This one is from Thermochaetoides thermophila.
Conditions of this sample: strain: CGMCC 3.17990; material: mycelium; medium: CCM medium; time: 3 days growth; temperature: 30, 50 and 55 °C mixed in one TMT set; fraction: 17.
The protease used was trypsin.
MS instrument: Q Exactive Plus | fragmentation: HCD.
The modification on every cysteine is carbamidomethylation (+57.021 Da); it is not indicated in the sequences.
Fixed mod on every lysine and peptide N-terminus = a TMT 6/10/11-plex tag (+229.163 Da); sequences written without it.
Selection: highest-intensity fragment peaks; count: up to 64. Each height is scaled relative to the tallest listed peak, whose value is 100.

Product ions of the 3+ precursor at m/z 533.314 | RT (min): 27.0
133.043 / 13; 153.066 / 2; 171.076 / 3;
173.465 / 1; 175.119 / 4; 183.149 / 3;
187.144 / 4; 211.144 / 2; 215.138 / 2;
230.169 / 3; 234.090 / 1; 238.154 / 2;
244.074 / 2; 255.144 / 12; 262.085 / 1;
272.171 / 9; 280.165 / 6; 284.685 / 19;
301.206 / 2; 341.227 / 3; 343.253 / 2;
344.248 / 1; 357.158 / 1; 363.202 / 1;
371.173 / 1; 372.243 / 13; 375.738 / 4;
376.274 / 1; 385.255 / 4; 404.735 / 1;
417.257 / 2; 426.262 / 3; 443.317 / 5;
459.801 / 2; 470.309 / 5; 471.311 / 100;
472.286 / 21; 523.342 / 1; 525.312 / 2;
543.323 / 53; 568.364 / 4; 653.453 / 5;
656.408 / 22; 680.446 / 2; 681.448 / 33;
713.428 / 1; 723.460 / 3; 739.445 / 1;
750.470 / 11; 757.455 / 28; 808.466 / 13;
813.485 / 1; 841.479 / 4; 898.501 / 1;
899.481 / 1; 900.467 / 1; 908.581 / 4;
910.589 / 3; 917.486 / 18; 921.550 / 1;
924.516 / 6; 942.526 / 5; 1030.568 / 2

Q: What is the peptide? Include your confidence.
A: AAVPLCTLASIPR [99%]

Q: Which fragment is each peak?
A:
133.043	imm(C(cam))
175.119	y1
183.149	int. PL-CO
187.144	int. TL-CO
211.144	int. PL
215.138	int. TL
230.169	intact tag
234.090	int. CT-CO
244.074	int. CT-H2O
255.144	y2-NH3
262.085	int. CT
272.171	y2
301.206	b1
344.248	a2
371.173	int. PLC
372.243	b2
385.255	y3
443.317	a3
471.311	b3
472.286	y4
525.312	y5-H2O
543.323	y5
568.364	b4
653.453	a5
656.408	y6
681.448	b5
739.445	y7-H2O
757.455	y7
813.485	a6
841.479	b6
899.481	y8-H2O
900.467	y8-NH3
917.486	y8
924.516	b7-H2O
942.526	b7
1030.568	y9

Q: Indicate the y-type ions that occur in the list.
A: y1, y2, y3, y4, y5, y6, y7, y8 and y9.

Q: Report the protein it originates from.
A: NEDD8-activating enzyme E1 catalytic subunit (CTHT_0057060, G0SCF8, Chaetomium thermophilum), residues 204 to 216.

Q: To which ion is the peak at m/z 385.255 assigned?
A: At m/z 385.255 the ion is y3, which denotes the last 3 residues (IPR), charge 1+.

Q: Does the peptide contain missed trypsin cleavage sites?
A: Missed sites: 0.